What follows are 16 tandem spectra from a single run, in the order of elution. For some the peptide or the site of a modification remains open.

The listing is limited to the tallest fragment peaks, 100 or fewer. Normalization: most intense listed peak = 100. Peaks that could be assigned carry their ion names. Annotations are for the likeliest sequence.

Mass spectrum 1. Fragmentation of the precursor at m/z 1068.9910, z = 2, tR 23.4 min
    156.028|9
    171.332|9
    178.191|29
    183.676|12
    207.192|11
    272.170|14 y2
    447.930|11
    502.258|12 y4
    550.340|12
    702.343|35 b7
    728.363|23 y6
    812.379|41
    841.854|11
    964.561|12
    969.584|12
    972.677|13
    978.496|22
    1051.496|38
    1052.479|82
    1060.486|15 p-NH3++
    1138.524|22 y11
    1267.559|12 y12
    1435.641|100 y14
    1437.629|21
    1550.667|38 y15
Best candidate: VSQGSKDPAEGD[-18.0106]GAQPEETPR (35%); or other (65%)

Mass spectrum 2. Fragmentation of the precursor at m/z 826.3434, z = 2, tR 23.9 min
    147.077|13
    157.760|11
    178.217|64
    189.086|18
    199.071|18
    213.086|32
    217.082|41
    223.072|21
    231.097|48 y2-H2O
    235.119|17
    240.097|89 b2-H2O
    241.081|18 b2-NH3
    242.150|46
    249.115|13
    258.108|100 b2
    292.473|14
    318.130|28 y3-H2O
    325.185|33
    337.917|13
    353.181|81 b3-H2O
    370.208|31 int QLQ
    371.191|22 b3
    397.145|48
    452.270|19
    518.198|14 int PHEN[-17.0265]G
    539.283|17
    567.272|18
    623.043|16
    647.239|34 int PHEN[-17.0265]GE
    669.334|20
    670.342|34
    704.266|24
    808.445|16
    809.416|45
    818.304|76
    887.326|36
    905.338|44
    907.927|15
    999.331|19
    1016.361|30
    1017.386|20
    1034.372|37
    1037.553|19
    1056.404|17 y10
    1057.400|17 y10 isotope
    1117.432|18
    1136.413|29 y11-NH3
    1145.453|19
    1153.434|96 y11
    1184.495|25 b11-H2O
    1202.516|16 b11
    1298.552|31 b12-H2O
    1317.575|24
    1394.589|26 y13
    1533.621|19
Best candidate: EQLQPHEN[-17.0265]GEGNSET (35%); or other (65%)

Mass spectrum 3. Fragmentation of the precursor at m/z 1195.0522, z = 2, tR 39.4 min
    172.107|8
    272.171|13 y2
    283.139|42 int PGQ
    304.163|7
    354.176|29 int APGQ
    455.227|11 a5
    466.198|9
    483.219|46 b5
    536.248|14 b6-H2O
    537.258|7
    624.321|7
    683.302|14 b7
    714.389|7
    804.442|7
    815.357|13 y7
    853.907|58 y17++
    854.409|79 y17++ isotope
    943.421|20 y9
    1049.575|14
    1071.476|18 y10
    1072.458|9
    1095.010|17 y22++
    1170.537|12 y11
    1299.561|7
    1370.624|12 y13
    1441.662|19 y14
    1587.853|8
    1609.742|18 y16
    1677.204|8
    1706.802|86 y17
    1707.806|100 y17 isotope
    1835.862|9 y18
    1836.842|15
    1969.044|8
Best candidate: EAPGQAEPPAAAEVQGAGNENEPR (99%)
Formula: C98H153N31O39; Precursor error: -1.8 ppm; Matched intensity: 84%; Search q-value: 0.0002

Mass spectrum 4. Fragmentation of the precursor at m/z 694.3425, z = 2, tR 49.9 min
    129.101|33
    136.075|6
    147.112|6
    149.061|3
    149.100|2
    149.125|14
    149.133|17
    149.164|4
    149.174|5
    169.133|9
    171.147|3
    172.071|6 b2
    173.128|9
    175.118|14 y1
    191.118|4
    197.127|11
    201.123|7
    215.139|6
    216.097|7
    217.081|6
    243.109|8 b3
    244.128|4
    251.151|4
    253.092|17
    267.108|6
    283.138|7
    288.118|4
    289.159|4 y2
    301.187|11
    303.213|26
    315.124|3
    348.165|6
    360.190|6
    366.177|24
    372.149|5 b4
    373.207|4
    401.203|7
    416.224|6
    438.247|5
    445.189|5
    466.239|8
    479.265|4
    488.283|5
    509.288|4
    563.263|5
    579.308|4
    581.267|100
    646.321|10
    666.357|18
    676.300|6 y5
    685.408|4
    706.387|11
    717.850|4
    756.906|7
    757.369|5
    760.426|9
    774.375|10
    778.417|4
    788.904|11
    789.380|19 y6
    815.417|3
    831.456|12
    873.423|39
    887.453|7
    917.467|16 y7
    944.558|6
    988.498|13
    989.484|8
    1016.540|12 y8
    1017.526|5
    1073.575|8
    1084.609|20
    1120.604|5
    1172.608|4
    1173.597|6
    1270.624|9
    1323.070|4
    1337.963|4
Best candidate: GNAEVKLEEENR (90%)
Formula: C56H94N18O23; Precursor error: -2.5 ppm; Matched intensity: 12%; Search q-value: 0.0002

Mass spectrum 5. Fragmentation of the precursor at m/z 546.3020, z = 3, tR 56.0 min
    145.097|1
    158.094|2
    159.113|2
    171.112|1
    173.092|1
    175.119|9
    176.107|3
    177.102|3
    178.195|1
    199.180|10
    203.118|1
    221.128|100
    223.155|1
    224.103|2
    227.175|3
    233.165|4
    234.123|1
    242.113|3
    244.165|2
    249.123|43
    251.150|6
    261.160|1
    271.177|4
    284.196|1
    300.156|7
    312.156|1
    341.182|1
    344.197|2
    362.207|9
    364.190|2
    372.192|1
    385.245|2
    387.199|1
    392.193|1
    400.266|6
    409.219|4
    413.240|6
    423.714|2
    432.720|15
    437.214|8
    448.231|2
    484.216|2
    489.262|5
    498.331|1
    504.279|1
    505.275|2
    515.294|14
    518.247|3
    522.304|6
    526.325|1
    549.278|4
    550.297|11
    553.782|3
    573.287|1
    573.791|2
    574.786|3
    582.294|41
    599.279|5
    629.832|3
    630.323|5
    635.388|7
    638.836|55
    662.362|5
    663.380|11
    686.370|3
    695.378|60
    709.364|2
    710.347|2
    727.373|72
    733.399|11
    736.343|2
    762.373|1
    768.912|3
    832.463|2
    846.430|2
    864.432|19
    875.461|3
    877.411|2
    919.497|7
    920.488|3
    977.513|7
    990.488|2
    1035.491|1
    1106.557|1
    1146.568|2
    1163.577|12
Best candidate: none found

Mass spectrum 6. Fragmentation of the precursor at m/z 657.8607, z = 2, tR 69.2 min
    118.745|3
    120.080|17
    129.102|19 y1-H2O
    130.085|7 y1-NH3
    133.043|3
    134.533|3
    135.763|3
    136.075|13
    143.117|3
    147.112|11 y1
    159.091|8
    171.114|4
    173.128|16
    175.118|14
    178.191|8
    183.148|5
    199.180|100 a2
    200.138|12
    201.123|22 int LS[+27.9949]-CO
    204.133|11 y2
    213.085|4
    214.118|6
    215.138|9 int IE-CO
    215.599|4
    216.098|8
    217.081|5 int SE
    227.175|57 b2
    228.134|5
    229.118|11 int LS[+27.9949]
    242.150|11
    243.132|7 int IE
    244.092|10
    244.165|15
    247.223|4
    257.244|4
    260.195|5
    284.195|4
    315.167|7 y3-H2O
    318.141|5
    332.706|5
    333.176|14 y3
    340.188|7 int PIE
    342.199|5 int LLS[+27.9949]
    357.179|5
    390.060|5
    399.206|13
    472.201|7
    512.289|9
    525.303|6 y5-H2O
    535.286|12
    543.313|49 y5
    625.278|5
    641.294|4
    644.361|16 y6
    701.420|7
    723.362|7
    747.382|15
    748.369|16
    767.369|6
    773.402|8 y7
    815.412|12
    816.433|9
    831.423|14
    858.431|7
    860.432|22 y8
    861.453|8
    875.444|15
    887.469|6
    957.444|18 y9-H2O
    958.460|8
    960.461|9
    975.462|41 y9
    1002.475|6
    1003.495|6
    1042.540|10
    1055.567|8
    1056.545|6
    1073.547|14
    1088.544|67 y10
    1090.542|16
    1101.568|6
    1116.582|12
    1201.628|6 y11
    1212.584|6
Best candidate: LLLS[+27.9949]SETPIEGK (90%)
Formula: C58H99N13O21; Precursor error: -0.8 ppm; Matched intensity: 52%; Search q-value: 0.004

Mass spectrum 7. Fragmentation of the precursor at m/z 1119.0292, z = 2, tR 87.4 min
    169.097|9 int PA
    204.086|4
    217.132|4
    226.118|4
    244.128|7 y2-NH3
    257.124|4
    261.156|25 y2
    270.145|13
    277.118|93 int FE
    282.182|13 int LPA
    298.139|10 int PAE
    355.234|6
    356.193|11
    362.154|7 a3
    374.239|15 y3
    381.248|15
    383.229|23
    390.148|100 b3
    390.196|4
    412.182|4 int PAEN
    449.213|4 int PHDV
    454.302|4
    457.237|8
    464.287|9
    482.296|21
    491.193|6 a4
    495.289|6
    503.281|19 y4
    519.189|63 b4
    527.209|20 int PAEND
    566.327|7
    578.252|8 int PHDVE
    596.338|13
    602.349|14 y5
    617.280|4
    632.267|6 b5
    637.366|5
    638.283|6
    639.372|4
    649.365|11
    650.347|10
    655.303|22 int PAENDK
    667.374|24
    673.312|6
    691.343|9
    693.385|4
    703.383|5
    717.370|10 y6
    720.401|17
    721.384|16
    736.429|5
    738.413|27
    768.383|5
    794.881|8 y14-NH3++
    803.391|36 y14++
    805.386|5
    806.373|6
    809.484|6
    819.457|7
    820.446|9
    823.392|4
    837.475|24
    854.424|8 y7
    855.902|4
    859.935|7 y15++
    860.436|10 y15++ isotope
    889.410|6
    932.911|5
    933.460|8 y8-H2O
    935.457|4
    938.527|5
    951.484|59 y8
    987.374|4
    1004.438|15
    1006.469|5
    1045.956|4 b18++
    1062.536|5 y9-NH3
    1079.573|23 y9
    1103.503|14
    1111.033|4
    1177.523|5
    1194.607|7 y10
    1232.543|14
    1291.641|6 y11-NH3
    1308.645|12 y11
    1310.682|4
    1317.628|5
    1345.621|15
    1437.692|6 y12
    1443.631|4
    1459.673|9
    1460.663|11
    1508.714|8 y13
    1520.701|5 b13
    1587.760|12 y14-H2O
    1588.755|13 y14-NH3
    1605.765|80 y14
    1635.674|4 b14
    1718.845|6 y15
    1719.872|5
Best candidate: C[+39.9949]VFELPAENDKPHDVEINK (70%); or other (30%)

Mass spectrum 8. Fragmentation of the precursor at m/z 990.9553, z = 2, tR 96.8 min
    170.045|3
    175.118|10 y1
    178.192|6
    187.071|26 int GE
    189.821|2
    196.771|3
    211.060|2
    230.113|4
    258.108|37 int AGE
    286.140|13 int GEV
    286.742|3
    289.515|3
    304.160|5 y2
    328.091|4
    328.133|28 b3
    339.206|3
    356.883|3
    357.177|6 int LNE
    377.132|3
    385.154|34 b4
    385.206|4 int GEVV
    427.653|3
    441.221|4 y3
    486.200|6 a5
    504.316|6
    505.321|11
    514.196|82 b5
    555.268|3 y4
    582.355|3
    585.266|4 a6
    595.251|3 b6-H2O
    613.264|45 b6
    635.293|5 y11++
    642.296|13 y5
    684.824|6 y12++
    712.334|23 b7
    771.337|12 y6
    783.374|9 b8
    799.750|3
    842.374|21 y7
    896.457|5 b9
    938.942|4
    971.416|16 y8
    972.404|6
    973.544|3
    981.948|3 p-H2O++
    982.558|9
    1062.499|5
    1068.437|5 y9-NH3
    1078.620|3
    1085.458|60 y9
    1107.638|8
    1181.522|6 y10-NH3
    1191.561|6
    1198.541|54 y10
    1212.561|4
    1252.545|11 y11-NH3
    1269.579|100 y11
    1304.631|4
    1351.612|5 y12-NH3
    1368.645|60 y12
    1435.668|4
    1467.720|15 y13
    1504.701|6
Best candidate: C[+39.9949]IAGEVVALNEAESNHER (70%); or other (30%)

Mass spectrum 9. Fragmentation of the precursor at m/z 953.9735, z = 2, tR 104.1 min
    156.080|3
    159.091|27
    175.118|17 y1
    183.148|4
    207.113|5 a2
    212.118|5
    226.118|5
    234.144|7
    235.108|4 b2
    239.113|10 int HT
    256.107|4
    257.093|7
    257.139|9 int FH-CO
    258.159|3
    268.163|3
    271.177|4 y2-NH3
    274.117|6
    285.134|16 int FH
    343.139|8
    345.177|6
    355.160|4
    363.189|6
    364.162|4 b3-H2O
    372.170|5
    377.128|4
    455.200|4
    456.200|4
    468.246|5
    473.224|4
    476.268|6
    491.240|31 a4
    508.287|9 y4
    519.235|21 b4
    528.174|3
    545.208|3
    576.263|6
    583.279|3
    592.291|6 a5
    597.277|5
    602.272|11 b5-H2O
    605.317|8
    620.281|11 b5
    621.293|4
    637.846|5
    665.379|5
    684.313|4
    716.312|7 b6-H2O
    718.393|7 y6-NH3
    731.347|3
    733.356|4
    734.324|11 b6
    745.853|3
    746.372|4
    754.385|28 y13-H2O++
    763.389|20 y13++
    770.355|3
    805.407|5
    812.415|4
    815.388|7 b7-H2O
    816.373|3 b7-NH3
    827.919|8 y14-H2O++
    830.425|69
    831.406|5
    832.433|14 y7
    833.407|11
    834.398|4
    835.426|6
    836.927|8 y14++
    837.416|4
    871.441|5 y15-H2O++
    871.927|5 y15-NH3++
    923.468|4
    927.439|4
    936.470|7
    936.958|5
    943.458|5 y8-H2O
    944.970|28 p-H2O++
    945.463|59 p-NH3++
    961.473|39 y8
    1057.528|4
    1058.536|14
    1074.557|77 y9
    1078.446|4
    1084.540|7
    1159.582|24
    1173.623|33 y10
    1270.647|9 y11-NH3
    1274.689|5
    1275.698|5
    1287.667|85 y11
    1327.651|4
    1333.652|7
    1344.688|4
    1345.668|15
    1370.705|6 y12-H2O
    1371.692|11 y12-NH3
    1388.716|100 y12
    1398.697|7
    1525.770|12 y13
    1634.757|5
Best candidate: FSFHTNVLED[-18.0106]NIGYLR (90%)
Formula: C88H127N23O25; Precursor error: -2.6 ppm; Matched intensity: 64%; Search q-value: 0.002

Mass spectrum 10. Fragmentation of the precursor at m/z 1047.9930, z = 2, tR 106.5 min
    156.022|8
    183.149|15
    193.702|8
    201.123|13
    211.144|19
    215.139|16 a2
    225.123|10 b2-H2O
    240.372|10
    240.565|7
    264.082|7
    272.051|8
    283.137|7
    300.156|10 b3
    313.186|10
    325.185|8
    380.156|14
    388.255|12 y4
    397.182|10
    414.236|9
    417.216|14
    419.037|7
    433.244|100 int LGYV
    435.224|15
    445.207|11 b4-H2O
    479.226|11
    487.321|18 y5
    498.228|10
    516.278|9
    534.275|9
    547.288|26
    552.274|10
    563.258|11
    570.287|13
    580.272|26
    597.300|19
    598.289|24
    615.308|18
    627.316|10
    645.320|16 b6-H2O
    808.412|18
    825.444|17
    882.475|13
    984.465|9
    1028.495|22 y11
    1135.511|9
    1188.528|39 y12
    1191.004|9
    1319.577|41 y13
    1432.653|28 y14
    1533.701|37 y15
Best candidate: ELGYVTLMC[+57.0215]GD[-18.0106]GTNDVGALK (15%); or ELGYVTLMC[+57.0215]GDGTND[-18.0106]VGALK (15%); or ELGYVTLMC[+57.0215]GDGT[-18.0106]NDVGALK (5%); or other (65%)

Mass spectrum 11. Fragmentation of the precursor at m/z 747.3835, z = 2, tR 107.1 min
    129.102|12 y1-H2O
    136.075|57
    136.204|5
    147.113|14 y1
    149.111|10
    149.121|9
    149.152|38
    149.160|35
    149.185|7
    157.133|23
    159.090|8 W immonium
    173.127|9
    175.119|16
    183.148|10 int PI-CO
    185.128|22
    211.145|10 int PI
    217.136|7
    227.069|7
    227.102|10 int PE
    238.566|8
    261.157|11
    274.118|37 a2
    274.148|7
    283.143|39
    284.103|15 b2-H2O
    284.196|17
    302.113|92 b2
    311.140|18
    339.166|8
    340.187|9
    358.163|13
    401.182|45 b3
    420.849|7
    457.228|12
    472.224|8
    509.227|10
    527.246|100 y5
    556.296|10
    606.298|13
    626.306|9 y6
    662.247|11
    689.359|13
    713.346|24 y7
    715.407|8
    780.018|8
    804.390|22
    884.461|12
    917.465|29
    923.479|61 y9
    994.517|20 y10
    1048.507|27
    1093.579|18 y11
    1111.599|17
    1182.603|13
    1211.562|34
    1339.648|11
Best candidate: DWVVAPISVPEN[-17.0265]GK (70%); or other (30%)

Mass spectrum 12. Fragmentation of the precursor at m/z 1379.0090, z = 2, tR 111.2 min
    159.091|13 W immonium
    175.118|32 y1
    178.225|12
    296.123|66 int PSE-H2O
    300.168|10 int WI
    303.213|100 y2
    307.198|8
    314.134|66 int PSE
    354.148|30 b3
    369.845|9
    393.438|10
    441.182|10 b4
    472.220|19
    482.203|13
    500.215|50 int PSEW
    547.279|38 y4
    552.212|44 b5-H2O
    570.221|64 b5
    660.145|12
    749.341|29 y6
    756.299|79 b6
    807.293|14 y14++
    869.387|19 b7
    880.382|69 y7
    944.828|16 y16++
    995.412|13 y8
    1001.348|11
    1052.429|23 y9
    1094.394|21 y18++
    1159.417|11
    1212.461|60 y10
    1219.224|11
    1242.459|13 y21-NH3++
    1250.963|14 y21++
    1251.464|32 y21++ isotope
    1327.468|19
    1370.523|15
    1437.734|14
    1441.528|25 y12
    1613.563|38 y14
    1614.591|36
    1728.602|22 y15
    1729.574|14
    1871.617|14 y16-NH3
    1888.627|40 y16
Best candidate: C[+39.9949]IPSEWIC[+57.0215]DGDNDC[+57.0215]GDMSDEDKR (75%); or other (25%)

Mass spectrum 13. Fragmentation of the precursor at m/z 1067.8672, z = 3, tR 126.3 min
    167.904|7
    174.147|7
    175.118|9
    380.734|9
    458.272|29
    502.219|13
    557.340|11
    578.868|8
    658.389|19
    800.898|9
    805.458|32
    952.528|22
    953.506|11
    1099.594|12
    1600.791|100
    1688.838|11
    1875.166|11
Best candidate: unassigned

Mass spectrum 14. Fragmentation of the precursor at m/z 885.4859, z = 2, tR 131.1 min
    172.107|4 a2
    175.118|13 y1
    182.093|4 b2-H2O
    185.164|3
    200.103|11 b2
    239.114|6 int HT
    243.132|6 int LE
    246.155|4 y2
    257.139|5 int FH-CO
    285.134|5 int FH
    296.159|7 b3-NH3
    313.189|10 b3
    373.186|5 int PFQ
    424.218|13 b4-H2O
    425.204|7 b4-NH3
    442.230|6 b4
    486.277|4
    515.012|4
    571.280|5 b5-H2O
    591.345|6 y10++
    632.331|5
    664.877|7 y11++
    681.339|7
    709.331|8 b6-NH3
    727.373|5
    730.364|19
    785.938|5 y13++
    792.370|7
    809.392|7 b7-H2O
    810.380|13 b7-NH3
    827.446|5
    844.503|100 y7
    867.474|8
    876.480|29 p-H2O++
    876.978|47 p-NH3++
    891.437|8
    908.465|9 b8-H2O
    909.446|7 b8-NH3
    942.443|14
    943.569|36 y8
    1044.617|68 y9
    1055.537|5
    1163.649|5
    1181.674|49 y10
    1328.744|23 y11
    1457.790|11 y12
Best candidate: QALEFHTVPFQLLAR (99%)
Formula: C83H128N22O21; Precursor error: -2.9 ppm; Matched intensity: 84%; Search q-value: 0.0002

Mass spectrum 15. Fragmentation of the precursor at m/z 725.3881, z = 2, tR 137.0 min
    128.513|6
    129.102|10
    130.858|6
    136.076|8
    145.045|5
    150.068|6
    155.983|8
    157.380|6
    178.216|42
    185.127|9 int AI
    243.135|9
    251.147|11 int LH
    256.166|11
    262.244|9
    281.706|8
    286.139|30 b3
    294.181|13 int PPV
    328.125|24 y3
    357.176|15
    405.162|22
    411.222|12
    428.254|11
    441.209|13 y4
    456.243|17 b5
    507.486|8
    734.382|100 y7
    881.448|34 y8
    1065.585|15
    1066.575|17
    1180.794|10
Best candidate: GDLVAIFPPVLHGD (99%)
Formula: C68H104N16O19; Precursor error: -3.3 ppm; Matched intensity: 51%; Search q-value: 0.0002

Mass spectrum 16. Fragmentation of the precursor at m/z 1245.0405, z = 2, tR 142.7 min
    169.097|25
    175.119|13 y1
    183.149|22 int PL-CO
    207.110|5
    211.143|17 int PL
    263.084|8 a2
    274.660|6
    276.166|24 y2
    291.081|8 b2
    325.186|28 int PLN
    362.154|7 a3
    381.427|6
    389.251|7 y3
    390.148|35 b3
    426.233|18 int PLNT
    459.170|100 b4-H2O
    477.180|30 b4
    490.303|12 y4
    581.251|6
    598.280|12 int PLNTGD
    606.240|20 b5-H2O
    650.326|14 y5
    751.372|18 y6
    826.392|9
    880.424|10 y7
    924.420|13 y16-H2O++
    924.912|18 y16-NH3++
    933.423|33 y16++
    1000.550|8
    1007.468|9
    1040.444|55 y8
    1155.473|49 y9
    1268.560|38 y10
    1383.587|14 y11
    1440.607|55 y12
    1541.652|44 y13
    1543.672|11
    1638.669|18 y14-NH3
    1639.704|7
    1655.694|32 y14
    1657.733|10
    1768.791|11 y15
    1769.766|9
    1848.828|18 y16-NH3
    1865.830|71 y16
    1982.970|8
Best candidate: C[+39.9949]FVSFPLNTGDLDC[+57.0215]ETC[+57.0215]TITR (75%); or other (25%)

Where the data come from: The sample originates from Homo sapiens. Conditions of this sample: material: retinal pigment epithelium, organelle-enriched fraction; clinical group: early AMD (Minnesota Grading System stage 2). Protein cleavage by trypsin. The instrument used was Orbitrap Fusion Lumos.